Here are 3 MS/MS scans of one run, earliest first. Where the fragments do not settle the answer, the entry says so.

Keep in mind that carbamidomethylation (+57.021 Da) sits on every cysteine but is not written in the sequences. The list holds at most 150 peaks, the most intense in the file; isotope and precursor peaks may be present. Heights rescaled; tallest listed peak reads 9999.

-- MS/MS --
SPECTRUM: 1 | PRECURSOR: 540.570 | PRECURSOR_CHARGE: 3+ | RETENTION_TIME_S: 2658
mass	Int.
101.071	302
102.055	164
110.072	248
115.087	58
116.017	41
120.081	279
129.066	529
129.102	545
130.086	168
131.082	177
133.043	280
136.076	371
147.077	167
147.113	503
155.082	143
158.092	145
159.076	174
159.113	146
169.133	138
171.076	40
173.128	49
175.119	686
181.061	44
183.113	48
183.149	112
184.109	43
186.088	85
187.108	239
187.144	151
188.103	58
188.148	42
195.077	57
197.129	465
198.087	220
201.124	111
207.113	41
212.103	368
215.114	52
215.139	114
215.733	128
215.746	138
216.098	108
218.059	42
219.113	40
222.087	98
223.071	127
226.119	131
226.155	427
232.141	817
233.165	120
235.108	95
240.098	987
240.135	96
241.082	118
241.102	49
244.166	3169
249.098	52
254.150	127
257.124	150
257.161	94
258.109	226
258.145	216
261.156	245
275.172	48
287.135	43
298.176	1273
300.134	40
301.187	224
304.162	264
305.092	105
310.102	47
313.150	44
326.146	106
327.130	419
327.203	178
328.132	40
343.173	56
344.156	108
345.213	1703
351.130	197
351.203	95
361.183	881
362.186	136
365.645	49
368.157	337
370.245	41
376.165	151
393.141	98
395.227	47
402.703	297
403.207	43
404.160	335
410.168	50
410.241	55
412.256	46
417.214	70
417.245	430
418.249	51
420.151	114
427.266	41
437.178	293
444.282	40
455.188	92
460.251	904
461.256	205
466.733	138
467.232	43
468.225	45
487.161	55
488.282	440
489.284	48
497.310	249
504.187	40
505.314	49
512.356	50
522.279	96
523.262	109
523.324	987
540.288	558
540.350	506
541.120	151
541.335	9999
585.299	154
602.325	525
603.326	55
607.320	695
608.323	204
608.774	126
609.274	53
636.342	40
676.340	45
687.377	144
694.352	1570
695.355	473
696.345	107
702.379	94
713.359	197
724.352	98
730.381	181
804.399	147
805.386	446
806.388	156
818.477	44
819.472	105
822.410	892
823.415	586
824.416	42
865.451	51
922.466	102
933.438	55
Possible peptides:
* VSGCPNDCQNAIER (confidence 90%)
Matched intensity: 11% | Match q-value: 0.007
Ion assignments: 101.071 Imm-Q, 102.055 Imm-E, 133.043 Imm-C(cam), 158.092 y1-NH3, 159.113 a2, 175.119 y1, 187.108 b2, 226.119 b3-H2O, 287.135 y2-NH3, 304.162 y2, 376.165 a4, 404.160 b4, 417.245 y3, 418.249 y3 iso1, 488.282 y4, 489.284 y4 iso1, 585.299 y5-NH3, 602.325 y5, 603.326 y5 iso1, 608.774 y10^2+, 609.274 y10^2+ iso1, 713.359 y6-NH3, 730.381 y6

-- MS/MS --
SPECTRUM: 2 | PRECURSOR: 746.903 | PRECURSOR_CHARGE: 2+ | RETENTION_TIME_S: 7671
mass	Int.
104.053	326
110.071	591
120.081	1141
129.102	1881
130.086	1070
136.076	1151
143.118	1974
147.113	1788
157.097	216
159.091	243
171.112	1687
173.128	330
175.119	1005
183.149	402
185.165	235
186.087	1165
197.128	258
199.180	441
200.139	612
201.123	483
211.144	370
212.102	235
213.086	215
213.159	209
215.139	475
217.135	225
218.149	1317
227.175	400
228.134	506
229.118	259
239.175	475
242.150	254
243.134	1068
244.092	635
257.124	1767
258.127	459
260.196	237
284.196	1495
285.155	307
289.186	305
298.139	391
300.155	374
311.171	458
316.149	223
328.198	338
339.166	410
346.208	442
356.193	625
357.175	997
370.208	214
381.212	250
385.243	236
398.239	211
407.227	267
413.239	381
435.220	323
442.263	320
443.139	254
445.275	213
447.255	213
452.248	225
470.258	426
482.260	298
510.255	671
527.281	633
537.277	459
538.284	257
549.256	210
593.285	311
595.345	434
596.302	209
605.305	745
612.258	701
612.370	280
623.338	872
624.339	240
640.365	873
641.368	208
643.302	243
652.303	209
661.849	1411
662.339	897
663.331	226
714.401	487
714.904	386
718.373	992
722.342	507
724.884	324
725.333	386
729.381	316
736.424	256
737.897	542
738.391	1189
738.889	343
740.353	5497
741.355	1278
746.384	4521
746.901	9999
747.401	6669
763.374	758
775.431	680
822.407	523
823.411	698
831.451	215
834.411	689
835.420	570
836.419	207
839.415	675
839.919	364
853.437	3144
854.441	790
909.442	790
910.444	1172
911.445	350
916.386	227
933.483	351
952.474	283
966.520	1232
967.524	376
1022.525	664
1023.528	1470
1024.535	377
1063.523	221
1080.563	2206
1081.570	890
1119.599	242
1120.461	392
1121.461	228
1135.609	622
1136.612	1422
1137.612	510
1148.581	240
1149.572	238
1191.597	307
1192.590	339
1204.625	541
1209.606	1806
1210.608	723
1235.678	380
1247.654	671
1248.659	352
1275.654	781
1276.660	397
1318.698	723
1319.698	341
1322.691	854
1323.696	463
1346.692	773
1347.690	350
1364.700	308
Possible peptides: unidentified

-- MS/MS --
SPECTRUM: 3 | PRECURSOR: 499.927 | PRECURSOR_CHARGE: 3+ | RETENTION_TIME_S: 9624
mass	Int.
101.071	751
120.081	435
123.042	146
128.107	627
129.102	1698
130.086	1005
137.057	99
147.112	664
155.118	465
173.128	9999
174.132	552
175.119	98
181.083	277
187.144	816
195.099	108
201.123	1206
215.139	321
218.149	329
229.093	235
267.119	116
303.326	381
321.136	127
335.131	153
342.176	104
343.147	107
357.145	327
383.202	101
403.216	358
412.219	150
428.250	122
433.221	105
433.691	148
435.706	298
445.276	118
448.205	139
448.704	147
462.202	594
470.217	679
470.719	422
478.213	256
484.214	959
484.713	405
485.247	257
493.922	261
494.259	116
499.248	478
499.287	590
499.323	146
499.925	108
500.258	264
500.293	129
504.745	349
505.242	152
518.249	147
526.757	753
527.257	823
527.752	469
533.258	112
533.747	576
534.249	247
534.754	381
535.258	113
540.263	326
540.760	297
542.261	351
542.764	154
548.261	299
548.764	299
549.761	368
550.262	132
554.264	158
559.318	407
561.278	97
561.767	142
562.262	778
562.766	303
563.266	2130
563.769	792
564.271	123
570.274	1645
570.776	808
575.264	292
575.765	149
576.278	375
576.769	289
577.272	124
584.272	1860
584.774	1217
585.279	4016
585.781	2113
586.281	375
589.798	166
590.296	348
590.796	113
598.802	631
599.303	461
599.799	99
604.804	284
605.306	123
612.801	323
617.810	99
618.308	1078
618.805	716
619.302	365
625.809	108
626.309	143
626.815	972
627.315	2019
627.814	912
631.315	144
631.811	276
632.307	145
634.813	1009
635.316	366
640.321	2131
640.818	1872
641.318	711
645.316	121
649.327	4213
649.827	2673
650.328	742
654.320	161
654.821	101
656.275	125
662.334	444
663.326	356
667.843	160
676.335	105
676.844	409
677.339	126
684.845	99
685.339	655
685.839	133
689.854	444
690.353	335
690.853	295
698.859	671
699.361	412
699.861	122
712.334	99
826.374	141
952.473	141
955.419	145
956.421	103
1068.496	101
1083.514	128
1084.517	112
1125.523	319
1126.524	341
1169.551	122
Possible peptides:
* TVTLMELINNIAK with a calcium ion in place of two protons (+37.947 Da) (unlocalised) (confidence 90%)
Ion assignments: 129.102 y1-H2O, 130.086 y1-NH3, 147.112 y1, 173.128 a2, 174.132 a2 iso1, 201.123 b2, 218.149 y2, 342.176 INN internal, 428.250 y4-NH3, 433.221 y11^3+, 445.276 y4, 493.922 precursor-H2O^3+, 494.259 precursor-H2O^3+ iso1, 499.925 precursor^3+, 533.258 y9-H2O^2+, 533.747 y9-NH3^2+, 534.249 y9-NH3^2+ iso1, 542.261 y9^2+, 542.764 y9^2+ iso1, 559.318 y5, 589.798 y10-H2O^2+, 598.802 y10^2+, 599.303 y10^2+ iso1, 640.321 y11-H2O^2+, 640.818 y11-H2O^2+ iso1, 641.318 y11-H2O^2+ iso2, 649.327 y11^2+, 649.827 y11^2+ iso1, 650.328 y11^2+ iso2, 689.854 y12-H2O^2+, 690.353 y12-H2O^2+ iso1, 690.853 y12-H2O^2+ iso2, 698.859 y12^2+, 699.361 y12^2+ iso1, 699.861 y12^2+ iso2, 826.374 b7, 952.473 y8, 1083.514 y9, 1084.517 y9 iso1

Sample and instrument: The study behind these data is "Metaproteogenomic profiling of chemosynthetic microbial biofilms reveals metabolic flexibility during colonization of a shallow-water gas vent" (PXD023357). Conditions of this sample: organism: microbial mat metagenome (Epsilon- and Gammaproteobacteria); material: filamentous microbial biofilm; setting: shallow-water marine gas vent, about 3 m depth; extract: total protein, Laemmli buffer and urea, in-gel trypsin digest; method: label-free nanoLC-MS/MS, C18, Q Exactive HF, data-dependent acquisition. Digest: trypsin.